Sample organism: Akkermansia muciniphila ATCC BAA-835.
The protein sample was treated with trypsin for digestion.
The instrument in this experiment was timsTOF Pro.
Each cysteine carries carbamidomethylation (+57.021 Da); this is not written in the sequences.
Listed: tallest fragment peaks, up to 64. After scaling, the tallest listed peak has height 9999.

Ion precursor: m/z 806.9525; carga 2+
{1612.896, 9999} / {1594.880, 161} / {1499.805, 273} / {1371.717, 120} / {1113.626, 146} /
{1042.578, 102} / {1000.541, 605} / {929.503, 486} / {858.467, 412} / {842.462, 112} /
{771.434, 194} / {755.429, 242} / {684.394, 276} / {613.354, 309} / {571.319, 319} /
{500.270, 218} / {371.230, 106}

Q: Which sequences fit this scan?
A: IKEEIAASSLPEAVR (highly likely, 90%)

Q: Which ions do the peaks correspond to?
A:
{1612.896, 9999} precursor / {1594.880, 161} n/a / {1499.805, 273} y14 / {1371.717, 120} y13 / {1113.626, 146} y11 /
{1042.578, 102} b10 / {1000.541, 605} y10 / {929.503, 486} n/a / {858.467, 412} y8 / {842.462, 112} b8 /
{771.434, 194} y7 / {755.429, 242} b7 / {684.394, 276} b6 / {613.354, 309} b5 / {571.319, 319} y5 /
{500.270, 218} b4 / {371.230, 106} b3

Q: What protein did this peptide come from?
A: Uncharacterized protein (Amuc_1409, B2UKV9), residues 84 to 98.